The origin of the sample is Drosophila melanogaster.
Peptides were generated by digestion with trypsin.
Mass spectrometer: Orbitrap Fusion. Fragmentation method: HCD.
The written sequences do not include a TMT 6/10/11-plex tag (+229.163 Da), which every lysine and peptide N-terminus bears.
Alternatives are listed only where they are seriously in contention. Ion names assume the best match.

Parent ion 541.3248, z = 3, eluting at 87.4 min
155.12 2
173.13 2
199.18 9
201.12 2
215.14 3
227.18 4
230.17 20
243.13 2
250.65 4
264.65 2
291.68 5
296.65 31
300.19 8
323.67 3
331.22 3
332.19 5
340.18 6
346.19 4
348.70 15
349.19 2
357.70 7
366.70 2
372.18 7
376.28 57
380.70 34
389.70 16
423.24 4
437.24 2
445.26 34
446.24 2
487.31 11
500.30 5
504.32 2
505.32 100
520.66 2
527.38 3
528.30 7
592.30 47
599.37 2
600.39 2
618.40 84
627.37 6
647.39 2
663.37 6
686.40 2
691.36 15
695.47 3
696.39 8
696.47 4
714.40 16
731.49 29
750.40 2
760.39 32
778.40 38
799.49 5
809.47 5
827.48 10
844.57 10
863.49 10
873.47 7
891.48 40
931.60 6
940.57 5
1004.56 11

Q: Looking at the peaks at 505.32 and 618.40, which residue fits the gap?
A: The residue matching the gap of 113.08 is leucine or isoleucine (L/I), residue mass 113.08.

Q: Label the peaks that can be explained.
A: internal SL-CO (173.13), internal LL-CO (199.18), internal SL (201.12), internal LE-CO (215.14), internal LL (227.18), tag ion (230.17), internal LE (243.13), internal VSL (300.19), b(1) (331.22), y(1) (376.28), b(2) (445.26), y(2)-H2O (487.31), y(2) (505.32), b(3)-CH4SO (528.30), b(3) (592.30), y(3)-H2O (600.39), y(3) (618.40), b(4)-CH4SO (627.37), a(4) (663.37), b(4) (691.36), b(5)-CH4SO (714.40), y(4) (731.49), a(5) (750.40), b(5)-H2O (760.39), b(5) (778.40), b(6)-CH4SO (827.48), y(5) (844.57), a(6) (863.49), b(6)-H2O (873.47), b(6) (891.48), y(6) (931.60), b(7)-CH4SO (940.57), b(7) (1004.56)

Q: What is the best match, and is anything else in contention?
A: TNM[Oxidation]VSLLLEK
Match confidence: very strong, 99%